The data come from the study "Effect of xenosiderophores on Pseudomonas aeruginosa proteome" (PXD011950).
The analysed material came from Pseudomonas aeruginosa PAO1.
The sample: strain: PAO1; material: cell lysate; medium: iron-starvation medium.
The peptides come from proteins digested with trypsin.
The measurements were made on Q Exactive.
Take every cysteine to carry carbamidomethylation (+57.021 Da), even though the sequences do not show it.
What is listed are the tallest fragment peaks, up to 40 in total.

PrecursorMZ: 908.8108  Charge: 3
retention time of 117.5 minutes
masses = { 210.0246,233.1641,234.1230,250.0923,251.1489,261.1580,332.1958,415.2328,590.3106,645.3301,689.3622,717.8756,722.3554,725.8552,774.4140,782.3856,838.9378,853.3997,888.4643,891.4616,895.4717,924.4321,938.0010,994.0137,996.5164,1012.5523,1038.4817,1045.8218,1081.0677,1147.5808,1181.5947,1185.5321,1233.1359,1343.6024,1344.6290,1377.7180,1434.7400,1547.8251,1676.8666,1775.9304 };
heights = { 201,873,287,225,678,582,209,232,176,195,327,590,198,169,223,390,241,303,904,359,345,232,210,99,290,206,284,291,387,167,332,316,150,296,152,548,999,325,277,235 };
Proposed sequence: FIATMGTQVVELGPVNATIHQVNER
Match confidence: near certain
Modifications: none | Formula: C119H194N34O37S | Calculated mass: 2723.4065 Da | Cleavages seen: 15 of 24 | Protein match: Succinyl-diaminopimelate desuccinylase (dapE, Q9I4H5) | Location: 337-361 | Stretches of unproven order: F1-I2, T4-M5, G6-T7, P14-V15, N16-A17, Q21-R25
Peak identities: a2 at 233.1641, internal-IH at 251.1489, b2 at 261.1580, b3 at 332.1958, b4-H2O at 415.2328, y5 at 645.3301, y12++ at 689.3622, y13++ at 717.8756, b7 at 722.3554, y14++ at 774.4140, y6 at 782.3856, y15++ at 838.9378, y16++ at 888.4643, y7 at 895.4717, y17++ at 938.0010, y8 at 996.5164, y20++ at 1081.0677, y10 at 1181.5947, y12 at 1377.7180, y13 at 1434.7400, y14 at 1547.8251, y15 at 1676.8666, y16 at 1775.9304